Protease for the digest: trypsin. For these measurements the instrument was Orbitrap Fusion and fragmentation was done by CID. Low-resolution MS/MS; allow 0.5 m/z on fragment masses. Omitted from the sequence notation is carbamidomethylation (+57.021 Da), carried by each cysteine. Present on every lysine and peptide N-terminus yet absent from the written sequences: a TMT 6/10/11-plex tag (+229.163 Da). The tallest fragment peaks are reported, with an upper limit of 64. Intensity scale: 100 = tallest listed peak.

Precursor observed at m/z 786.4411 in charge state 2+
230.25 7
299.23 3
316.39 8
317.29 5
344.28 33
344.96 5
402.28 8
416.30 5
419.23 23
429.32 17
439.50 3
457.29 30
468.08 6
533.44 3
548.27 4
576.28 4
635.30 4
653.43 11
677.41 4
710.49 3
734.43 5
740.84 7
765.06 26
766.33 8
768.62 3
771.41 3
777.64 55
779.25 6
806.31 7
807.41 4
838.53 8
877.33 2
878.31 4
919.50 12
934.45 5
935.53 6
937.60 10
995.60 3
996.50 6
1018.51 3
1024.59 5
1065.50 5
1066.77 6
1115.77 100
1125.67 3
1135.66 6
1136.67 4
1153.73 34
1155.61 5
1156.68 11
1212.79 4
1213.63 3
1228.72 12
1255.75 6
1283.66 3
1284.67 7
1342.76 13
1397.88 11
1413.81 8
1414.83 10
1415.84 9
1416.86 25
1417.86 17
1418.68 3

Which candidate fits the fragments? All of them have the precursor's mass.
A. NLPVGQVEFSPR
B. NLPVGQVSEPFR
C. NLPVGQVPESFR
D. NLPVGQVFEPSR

The answer is B. b and y ions matched in the spectrum: 15 for A, 17 for B, 13 for C and 14 for D.

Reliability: confident, 99%
Ions assigned: y3+ 419.23, y4+ 548.27, y5+ 635.30, y6+ 734.43, y8+ 919.50, y9+ 1018.51, y10+ 1115.77, y11+ 1228.72, b1+ 344.28, b2+ 457.29, b4+ 653.43, b5+ 710.49, b6+ 838.53, b7+ 937.60, b8+ 1024.59, b9+ 1153.73, b11+ 1397.88, y3-NH3+ 402.28, b9-H2O+ 1135.66, a1+ 316.39, a2+ 429.32, a9+ 1125.67, prec-H2O++ 777.64